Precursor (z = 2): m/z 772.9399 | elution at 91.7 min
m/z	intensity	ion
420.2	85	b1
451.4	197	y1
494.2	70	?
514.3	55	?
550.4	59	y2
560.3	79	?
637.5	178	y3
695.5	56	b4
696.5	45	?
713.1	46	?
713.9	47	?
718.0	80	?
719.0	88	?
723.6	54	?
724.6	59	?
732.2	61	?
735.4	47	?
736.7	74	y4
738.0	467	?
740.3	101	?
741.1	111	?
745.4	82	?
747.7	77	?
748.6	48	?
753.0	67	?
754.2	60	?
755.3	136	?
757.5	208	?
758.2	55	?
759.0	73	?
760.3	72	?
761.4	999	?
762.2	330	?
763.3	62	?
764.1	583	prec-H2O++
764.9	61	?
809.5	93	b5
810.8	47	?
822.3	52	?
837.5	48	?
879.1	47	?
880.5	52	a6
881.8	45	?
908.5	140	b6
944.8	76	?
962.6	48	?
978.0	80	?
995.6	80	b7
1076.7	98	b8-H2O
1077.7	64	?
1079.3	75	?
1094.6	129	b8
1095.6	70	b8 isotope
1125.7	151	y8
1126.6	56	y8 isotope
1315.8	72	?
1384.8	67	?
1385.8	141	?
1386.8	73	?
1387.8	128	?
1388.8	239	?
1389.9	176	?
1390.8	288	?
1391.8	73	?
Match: [+304.2071]-DGSMNVSVK[+304.2071]
Confidence: 0.99
Mods: a TMTpro tag on the N-terminus and a TMTpro tag on K9; Monoisotopic mass: 1543.8525 Da; Precursor error: +8.2 ppm; Backbone bonds with an ion: 6 of 8; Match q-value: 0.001; Protein match: Intermembrane lipid transfer protein VPS13C (VPS13C, Q709C8); Measured neutral mass: 1543.865 Da; Residues the ladder does not order: G2-M4

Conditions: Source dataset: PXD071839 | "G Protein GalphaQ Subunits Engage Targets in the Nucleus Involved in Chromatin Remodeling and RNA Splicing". In terms of species, the sample is from Homo sapiens. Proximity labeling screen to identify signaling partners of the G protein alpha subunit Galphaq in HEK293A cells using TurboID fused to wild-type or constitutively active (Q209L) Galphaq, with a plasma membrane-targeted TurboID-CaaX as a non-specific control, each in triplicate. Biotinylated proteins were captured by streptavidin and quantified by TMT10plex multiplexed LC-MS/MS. Recorded for this sample: strain: HEK293A; material: cells; extract: streptavidin pulldown of biotinylated proteins; multiplexed conditions: Galphaq(Q209L)-TurboID, Galphaq(wild type)-TurboID, TurboID-CaaX control. The proteins had been digested by trypsin. Instrument = Orbitrap Fusion; fragmentation = CID. The fragment scans are low resolution (about ±0.5 m/z).